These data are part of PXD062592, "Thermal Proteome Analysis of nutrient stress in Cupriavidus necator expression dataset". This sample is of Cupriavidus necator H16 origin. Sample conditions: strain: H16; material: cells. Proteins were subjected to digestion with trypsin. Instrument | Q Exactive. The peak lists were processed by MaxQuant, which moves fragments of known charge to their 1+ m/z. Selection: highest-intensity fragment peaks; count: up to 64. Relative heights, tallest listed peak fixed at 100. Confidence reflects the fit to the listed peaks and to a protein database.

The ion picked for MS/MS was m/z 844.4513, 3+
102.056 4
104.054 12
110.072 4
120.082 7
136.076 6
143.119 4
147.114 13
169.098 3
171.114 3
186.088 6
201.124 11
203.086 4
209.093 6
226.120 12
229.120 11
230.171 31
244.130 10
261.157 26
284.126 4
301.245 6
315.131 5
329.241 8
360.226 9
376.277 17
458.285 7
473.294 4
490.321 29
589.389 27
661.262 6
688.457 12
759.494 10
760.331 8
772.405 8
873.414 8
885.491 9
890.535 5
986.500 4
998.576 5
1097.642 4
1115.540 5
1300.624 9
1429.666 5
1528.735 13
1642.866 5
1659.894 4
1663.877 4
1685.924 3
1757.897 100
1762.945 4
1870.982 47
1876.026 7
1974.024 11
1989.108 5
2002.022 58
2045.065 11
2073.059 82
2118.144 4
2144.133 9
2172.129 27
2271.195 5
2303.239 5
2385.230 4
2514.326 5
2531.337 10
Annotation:
y1 +K[TMT6plex]: 376.277
y2 +N: 490.321
y3 +V: 589.389
y4 +V: 688.457
y5 +A: 759.494
y6 +M: 890.535
y12: 1663.877
y13 +V: 1762.945
y14 +L: 1876.026
y15 +L: 1989.108
y16 +E: 2118.144
y18 +GQ: 2303.239
b2 +VE: 229.120
b13: 1528.735
y2-NH3: 473.294
a2: 201.124
precursor: 2531.337
internal EGQ: 315.131
Imm-E: 102.056
Imm-M: 104.054
cleaved tag: 230.171
Candidate peptides:
1. VEGQELLVMREEDIMAVVNK[TMT6plex], near certain, 99%
Modified residues: a TMT 6/10/11-plex tag on K20; Chemical formula: C106[13C]4H188N27[15N]O35S2; Error: -0.7 ppm; From protein: Co-chaperonin GroES (groES, Q0KDR8)